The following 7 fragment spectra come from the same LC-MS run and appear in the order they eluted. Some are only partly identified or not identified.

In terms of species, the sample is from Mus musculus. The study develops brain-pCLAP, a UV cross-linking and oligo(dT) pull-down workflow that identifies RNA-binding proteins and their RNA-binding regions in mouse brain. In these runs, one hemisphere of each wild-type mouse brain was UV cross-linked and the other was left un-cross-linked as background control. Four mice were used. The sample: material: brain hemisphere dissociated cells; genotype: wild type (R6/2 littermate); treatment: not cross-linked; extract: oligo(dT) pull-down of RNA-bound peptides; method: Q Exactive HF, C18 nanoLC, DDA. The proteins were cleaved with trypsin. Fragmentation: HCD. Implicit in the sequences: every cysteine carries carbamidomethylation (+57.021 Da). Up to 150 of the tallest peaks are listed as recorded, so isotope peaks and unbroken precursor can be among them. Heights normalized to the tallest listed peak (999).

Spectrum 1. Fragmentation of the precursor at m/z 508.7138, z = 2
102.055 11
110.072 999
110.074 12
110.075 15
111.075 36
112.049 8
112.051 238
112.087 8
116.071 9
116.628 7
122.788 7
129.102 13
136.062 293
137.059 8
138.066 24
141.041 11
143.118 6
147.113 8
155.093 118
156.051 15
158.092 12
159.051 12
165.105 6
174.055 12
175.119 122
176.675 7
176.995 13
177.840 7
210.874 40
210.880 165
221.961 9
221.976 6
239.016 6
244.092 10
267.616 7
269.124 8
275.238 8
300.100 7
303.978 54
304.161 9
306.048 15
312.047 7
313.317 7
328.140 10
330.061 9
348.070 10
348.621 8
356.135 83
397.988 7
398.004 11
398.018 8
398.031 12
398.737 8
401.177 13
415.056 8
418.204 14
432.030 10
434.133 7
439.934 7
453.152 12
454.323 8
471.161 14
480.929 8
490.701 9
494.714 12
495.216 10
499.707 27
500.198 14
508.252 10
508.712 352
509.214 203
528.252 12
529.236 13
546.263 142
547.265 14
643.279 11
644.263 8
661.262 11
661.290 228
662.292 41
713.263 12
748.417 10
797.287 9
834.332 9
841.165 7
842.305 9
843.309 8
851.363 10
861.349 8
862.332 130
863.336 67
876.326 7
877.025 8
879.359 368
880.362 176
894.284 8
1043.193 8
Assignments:
175.119 → y1 +R
304.161 → y2 +E
418.204 → y3 +N
546.263 → y4 +Q
661.290 → y5 +D
879.359 → y6 +W[Dioxidation]
356.135 → b2 +HW[Dioxidation]
471.161 → b3 +D
713.263 → b5 +QN
842.305 → b6 +E
158.092 → y1-NH3
401.177 → y3-NH3
528.252 → y4-H2O
529.236 → y4-NH3
643.279 → y5-H2O
644.263 → y5-NH3
861.349 → y6-H2O
862.332 → y6-NH3
453.152 → b3-H2O
348.621 → b5-NH3++
328.140 → a2
499.707 → parent-H2O++
500.198 → parent-NH3++
508.712 → parent++
244.092 → internal DQ
102.055 → E immonium
110.072 → H immonium
112.087 → R-NH3 immonium
111.075 → H immonium M+1
509.214 → parent++ M+1
547.265 → y4 M+1
662.292 → y5 M+1
843.309 → b6 M+1
863.336 → y6-NH3 M+1
880.362 → y6 M+1
Top hit: HW[Dioxidation]DQNER (90%)
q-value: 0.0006
Protein's organism: Mus musculus
Order taken from the database: none

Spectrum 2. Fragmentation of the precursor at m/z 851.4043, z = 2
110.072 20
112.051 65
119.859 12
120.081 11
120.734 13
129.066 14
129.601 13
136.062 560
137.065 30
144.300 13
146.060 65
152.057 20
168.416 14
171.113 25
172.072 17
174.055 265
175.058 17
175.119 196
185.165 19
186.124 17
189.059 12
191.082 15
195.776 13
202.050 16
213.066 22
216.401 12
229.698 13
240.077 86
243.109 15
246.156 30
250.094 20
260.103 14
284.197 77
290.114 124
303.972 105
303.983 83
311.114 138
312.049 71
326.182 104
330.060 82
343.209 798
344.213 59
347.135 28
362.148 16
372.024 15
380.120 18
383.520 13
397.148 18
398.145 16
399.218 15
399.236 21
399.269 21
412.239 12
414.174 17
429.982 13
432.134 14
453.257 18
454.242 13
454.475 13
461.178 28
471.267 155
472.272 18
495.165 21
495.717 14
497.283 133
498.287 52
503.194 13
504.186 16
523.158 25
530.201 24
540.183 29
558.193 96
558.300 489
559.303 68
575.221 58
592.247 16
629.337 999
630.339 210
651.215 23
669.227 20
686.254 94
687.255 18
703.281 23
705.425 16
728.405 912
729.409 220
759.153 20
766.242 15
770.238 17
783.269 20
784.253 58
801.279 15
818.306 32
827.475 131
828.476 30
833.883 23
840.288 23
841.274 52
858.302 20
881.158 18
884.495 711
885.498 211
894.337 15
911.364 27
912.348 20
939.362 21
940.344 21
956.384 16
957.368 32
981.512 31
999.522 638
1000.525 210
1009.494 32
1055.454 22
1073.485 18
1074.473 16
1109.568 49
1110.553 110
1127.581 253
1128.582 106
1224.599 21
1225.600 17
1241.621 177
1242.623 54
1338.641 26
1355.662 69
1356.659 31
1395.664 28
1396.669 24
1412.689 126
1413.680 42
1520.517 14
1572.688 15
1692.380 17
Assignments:
175.119 → y1 +R
246.156 → y2 +A
343.209 → y3 +P
471.267 → y4 +Q
558.300 → y5 +S
629.337 → y6 +A
728.405 → y7 +V
827.475 → y8 +V
884.495 → y9 +G
999.522 → y10 +D
1127.581 → y11 +Q
1241.621 → y12 +N
1355.662 → y13 +N
1412.689 → y14 +G
290.114 → b2 +AW[Dioxidation]
347.135 → b3 +G
461.178 → b4 +N
575.221 → b5 +N
703.281 → b6 +Q
818.306 → b7 +D
326.182 → y3-NH3
453.257 → y4-H2O
454.242 → y4-NH3
981.512 → y10-H2O
1109.568 → y11-H2O
1110.553 → y11-NH3
1224.599 → y12-NH3
1338.641 → y13-NH3
1395.664 → y14-NH3
558.193 → b5-NH3
686.254 → b6-NH3
801.279 → b7-NH3
858.302 → b8-NH3
956.384 → b9-H2O
957.368 → b9-NH3
1055.454 → b10-H2O
171.113 → internal VA
172.072 → internal GN
243.109 → internal NQ
414.174 → internal GNNQ
504.186 → internal W[Dioxidation]GNN
344.213 → y3 M+1
472.272 → y4 M+1
559.303 → y5 M+1
630.339 → y6 M+1
687.255 → b6-NH3 M+1
729.409 → y7 M+1
828.476 → y8 M+1
885.498 → y9 M+1
1000.525 → y10 M+1
1128.582 → y11 M+1
1225.600 → y12-NH3 M+1
1242.623 → y12 M+1
1356.659 → y13 M+1
1396.669 → y14-NH3 M+1
1413.680 → y14 M+1
Top hit: AW[Dioxidation]GNNQDGVVASQPAR (90%)
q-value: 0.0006
Protein's organism: Mus musculus
Order taken from the database: A1-W2

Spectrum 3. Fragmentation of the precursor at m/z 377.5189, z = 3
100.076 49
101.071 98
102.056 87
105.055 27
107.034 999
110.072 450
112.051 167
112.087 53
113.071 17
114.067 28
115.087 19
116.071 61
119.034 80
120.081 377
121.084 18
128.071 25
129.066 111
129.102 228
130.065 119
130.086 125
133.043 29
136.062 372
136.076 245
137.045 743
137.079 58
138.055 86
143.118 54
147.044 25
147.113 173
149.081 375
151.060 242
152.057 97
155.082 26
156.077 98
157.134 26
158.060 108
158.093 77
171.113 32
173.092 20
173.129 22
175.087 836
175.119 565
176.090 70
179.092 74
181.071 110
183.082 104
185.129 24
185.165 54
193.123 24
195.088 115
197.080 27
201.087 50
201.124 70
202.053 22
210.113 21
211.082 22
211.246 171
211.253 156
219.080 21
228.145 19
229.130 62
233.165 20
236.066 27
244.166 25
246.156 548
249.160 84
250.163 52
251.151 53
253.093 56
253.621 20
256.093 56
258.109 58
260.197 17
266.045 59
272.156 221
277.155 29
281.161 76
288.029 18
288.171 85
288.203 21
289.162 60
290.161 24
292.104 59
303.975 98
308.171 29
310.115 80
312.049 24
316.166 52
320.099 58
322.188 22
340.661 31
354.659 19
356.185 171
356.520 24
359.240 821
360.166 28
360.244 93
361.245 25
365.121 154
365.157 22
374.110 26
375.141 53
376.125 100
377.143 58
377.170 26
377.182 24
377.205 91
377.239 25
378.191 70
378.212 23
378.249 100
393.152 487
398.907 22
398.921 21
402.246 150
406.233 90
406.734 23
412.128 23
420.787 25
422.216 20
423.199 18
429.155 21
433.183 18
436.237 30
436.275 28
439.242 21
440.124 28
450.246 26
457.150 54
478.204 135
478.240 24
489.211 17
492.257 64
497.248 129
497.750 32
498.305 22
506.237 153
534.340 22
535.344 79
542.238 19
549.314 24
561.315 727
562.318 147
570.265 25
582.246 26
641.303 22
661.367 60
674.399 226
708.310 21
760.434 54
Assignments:
175.119 → y1 +R
246.156 → y2 +A
359.240 → y3 +I
561.315 → y4 +W[Oxidation]
281.161 → y4++
674.399 → y5 +L
406.233 → y6++ +H
492.257 → y8++ +GD
457.150 → b4
158.093 → y1-NH3
228.145 → y2-H2O
229.130 → y2-NH3
256.093 → b3-CH4SO
393.152 → b4-CH4SO
506.237 → b5-CH4SO
708.310 → b6-CH4SO
429.155 → a4
356.185 → parent-CH4SO+++
310.115 → internal GDH
423.199 → internal GDHL
110.072 → H immonium
112.087 → R-NH3 immonium
356.520 → parent-CH4SO+++ M+1
360.244 → y3 M+1
361.245 → y3 M+2
406.734 → y6++ M+1
562.318 → y4 M+1
Top hit: M[Oxidation]GDHLW[Oxidation]IAR (90%)
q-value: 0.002
Protein's organism: Mus musculus
Order taken from the database: G2-D3

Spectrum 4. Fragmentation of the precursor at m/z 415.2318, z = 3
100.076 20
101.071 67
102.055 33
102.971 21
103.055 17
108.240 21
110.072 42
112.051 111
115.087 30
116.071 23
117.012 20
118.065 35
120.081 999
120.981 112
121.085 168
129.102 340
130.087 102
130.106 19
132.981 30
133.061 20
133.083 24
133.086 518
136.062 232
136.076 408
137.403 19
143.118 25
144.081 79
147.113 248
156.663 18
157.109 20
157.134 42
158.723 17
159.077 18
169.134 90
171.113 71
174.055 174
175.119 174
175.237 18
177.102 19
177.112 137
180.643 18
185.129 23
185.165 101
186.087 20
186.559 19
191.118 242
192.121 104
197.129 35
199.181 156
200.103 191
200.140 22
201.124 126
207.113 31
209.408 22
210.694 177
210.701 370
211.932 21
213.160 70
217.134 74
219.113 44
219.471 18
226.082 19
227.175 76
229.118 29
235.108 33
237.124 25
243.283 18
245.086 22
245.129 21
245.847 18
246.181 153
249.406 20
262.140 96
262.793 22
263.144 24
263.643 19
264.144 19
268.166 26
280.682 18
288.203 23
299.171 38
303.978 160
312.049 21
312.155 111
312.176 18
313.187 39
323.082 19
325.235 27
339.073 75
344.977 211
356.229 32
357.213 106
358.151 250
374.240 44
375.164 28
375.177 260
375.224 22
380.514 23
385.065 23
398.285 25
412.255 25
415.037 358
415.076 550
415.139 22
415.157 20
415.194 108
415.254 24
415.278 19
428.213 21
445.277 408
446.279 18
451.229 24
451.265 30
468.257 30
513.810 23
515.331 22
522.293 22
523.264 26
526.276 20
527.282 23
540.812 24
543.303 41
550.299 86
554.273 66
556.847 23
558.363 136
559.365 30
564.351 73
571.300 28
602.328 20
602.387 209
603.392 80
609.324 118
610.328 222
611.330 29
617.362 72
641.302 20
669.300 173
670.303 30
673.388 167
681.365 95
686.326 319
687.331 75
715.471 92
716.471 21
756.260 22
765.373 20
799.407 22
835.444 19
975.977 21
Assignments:
147.113 → y1 +K
246.181 → y2 +V
374.240 → y3 +Q
445.277 → y4 +A
558.363 → y5 +L
673.388 → y6 +D
375.177 → b2 +W[Dioxidation]R
571.300 → b4 +PV
686.326 → b5 +D
799.407 → b6 +L
129.102 → y1-H2O
130.087 → y1-NH3
356.229 → y3-H2O
357.213 → y3-NH3
358.151 → b2-NH3
554.273 → b4-NH3
669.300 → b5-NH3
543.303 → a4
299.171 → internal AQV
312.155 → internal PVD
313.187 → internal LAQ
412.255 → internal LAQV
428.213 → internal DLAQ
468.257 → internal RPVD
101.071 → Q immonium
130.106 → y1-H2O M+1
446.279 → y4 M+1
559.365 → y5 M+1
670.303 → b5-NH3 M+1
687.331 → b5 M+1
Top hit: W[Dioxidation]RPVDLAQVK (90%)
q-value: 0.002
Protein's organism: Mus musculus
Order taken from the database: W1-R2, P3-V4

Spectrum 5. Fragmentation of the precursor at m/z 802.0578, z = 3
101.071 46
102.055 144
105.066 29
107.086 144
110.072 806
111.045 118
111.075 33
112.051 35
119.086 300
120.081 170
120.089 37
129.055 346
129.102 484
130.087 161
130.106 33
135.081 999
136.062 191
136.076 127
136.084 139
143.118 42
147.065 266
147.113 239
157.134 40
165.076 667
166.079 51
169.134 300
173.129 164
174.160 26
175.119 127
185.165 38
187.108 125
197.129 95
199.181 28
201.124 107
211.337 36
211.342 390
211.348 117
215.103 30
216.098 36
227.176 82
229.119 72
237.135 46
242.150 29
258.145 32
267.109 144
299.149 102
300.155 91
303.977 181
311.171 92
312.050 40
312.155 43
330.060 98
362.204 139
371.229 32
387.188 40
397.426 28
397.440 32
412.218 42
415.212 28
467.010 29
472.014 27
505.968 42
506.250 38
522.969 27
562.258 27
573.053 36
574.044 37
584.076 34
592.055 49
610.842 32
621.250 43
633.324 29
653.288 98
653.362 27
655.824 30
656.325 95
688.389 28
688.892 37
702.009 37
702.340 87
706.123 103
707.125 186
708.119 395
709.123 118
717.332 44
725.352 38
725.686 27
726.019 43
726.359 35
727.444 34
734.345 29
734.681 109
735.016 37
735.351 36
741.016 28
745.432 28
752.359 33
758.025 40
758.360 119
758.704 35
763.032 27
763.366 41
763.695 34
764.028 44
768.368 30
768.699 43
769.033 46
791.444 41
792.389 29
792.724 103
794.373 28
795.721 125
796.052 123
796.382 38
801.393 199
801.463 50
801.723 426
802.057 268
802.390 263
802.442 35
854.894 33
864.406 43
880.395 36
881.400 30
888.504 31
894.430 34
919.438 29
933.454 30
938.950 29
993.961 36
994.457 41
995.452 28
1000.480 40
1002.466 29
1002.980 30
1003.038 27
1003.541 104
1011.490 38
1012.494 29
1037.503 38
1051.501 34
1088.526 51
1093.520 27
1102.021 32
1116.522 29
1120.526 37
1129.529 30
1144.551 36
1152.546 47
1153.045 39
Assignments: no assignments
Top hit: unidentified

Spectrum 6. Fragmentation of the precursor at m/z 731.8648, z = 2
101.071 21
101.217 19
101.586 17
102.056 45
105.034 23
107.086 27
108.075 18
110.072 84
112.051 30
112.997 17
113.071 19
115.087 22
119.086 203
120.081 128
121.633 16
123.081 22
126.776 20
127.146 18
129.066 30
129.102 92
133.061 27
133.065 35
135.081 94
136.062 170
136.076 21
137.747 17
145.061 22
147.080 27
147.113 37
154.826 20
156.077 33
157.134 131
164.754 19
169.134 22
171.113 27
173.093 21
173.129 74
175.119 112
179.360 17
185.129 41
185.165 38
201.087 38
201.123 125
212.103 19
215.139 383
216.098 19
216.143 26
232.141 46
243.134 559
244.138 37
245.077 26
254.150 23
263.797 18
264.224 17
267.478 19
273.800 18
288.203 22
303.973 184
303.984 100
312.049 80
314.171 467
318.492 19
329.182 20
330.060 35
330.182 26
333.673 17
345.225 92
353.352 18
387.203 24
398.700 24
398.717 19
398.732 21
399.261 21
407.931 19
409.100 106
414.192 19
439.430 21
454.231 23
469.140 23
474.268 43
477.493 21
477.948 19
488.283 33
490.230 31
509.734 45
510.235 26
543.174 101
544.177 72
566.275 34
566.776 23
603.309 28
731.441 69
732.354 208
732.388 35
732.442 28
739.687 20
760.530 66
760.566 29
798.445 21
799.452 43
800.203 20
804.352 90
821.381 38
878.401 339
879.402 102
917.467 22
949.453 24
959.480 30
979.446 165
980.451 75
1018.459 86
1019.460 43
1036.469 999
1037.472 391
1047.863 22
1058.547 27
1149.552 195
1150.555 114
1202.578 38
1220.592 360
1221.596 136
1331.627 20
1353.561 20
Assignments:
175.119 → y1 +R
232.141 → y2 +G
345.225 → y3 +L
474.268 → y4 +E
603.309 → y5 +E
821.381 → y6 +W[Dioxidation]
878.401 → y7 +G
979.446 → y8 +T
490.230 → y8++
1036.469 → y9 +G
1149.552 → y10 +L
1220.592 → y11 +A
243.134 → b2 +LE
314.171 → b3 +A
804.352 → y6-NH3
1018.459 → y9-H2O
509.734 → y9-H2O++
566.275 → y10-H2O++
1202.578 → y11-H2O
1331.627 → y12-H2O
215.139 → a2
157.134 → internal AL-CO
171.113 → internal LG
173.093 → internal EA-CO
185.129 → internal AL
201.087 → internal EA
216.098 → internal GTG
329.182 → internal LGTG
102.056 → E immonium
216.143 → a2 M+1
244.138 → b2 M+1
510.235 → y9-H2O++ M+1
566.776 → y10-H2O++ M+1
879.402 → y7 M+1
980.451 → y8 M+1
1019.460 → y9-H2O M+1
1037.472 → y9 M+1
1150.555 → y10 M+1
1221.596 → y11 M+1
Top hit: LEALGTGW[Dioxidation]EELGR (90%)
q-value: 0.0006
Protein's organism: Mus musculus
Order taken from the database: L1-E2

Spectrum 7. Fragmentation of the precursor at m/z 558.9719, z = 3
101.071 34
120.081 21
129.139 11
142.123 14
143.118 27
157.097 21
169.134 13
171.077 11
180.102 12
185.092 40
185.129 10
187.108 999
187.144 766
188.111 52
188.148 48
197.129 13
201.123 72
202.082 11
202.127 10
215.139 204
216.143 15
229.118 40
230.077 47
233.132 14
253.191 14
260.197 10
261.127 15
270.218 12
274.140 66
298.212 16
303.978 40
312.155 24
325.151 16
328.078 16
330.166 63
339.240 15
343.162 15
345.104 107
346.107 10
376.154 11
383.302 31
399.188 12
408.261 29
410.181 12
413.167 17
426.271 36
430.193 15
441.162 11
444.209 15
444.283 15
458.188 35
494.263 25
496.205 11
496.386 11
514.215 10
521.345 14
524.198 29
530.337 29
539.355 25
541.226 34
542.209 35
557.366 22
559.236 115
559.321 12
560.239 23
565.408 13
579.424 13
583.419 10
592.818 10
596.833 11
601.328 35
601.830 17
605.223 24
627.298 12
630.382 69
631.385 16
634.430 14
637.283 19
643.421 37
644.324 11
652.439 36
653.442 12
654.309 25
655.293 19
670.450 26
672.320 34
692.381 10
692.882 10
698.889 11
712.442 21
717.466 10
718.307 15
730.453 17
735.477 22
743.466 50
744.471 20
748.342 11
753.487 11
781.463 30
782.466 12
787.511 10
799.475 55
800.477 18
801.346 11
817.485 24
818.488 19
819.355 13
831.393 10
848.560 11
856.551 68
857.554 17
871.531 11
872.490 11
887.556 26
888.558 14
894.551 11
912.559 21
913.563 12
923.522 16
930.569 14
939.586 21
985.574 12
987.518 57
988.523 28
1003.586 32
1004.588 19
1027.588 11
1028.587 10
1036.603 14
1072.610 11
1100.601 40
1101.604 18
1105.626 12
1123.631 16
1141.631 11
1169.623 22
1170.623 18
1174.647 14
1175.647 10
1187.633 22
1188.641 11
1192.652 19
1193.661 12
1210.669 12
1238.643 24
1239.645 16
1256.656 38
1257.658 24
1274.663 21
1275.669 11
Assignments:
630.382 → y6
743.466 → y7 +I
856.551 → y8 +L
1003.586 → y9 +M[Oxidation]
215.139 → b2 +TL
330.166 → b3 +D
444.209 → b4 +N
672.320 → b6 +DI
819.355 → b7 +M[Oxidation]
939.586 → y9-CH4SO
985.574 → y9-H2O
197.129 → b2-H2O
312.155 → b3-H2O
541.226 → b5-H2O
542.209 → b5-NH3
654.309 → b6-H2O
655.293 → b6-NH3
801.346 → b7-H2O
187.144 → a2
644.324 → a6
343.162 → internal LDN
345.104 → internal DND
376.154 → internal DIM[Oxidation]
458.188 → internal LDND
188.148 → a2 M+1
216.143 → b2 M+1
346.107 → internal DND M+1
631.385 → y6 M+1
744.471 → y7 M+1
857.554 → y8 M+1
1004.588 → y9 M+1
Top hit: TLDNDIM[Oxidation]LIKLSSPV (99%)
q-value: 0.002
Termini: one end was not made by the enzyme
Order taken from the database: T1-L2, D5-I6, K10-V15